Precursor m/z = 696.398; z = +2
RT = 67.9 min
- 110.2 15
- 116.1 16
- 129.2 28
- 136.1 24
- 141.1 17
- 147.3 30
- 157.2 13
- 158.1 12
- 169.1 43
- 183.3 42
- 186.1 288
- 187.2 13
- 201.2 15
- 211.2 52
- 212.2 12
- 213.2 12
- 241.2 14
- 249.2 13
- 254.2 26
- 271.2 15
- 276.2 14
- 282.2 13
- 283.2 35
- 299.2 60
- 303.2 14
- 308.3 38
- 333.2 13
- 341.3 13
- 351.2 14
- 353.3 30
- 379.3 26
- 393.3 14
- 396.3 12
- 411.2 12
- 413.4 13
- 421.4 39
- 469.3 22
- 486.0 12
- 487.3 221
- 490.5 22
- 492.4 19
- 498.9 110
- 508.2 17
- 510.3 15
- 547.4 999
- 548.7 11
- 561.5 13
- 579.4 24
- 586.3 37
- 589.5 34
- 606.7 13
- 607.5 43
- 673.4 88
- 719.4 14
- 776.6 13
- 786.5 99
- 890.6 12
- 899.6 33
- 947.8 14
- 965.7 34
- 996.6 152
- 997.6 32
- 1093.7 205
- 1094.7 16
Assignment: ANLPPLLSVPGGEK
Probability correct: 0.99
Mods: none
Elemental formula: C63H106N16O19
Bond coverage: 9 of 13
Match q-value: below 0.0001
Observed mass: 1390.781 Da
Residues whose order the peaks leave open: A1-N2, P10-E13
Fragment assignments: 129.2 is y1-18; 147.3 is y1; 169.1 is b2-17; 186.1 is b2; 299.2 is b3; 379.3 is b4-17; 469.3 is y5-18; 487.3 is y5; 498.9 is y10^2; 547.4 is y11^2; 586.3 is y6; 589.5 is b6-17; 673.4 is y7; 786.5 is y8; 899.6 is y9; 996.6 is y10; 997.6 is y10+i; 1093.7 is y11; 1094.7 is y11+i

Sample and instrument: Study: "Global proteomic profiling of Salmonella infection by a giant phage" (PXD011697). The sample analysed here came from Salmonella phage SPN3US. Sample conditions: material: cells; medium: M9CA medium with glucose. Proteins were cut into peptides with trypsin. Measurements were performed with Orbitrap Fusion Lumos as the instrument. MS2 resolution: low (0.5 m/z tolerance).